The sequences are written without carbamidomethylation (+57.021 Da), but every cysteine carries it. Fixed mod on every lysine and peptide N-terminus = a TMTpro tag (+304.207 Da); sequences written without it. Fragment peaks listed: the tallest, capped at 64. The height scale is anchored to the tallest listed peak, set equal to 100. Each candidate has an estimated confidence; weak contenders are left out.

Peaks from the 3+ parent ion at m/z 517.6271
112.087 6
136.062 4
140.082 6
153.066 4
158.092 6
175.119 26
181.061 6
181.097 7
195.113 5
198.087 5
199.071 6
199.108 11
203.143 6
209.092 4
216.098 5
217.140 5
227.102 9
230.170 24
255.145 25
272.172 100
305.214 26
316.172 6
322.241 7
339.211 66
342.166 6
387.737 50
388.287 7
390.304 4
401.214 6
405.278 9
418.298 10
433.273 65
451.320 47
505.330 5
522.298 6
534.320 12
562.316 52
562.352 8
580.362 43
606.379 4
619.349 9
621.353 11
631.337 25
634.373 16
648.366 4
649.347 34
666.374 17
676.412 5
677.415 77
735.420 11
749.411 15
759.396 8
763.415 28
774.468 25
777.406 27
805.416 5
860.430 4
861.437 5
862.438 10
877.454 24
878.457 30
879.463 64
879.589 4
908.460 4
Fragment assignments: 451.32 = y1; 580.36 = y2; 677.42 = y3; 339.21 = y3^2+; 774.47 = y4; 387.74 = y4^2+; 433.27 = b1; 562.32 = b2; 649.35 = b3; 777.41 = b4; 562.35 = y2-18; 631.34 = b3-18; 759.40 = b4-18; 405.28 = a1; 534.32 = a2; 621.35 = a3; 749.41 = a4; 195.11 = internal PP; 198.09 = internal SQ-18; 199.11 = internal PE-28; 209.09 = internal PE-18; 216.10 = internal SQ; 227.10 = internal PE; 305.21 = cleaved tag
Rank 1: QESQPPEK
ID confidence: 99%
Other contenders: n/a
Modifications: only the fixed ones | Calculated monoisotopic mass: 1549.8597 Da | Precursor mass error: -0.2 ppm | Cleavages seen: 7 of 7 | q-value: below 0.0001 | Order not shown by the fragments: none

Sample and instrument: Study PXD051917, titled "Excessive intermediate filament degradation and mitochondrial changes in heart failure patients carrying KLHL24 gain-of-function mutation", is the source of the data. Sample origin: Homo sapiens. The study asks how a gain-of-function mutation in the ubiquitin ligase adaptor KLHL24 causes heart failure. It compares patient-derived induced pluripotent stem cell cardiomyocytes carrying the mutation with gene-repaired isogenic controls by TMT proteomics, and patient left ventricle tissue with control tissue by label-free proteomics. The peptides result from digestion with trypsin. The mass spectrometer used was Orbitrap Exploris 480, with HCD as the fragmentation method.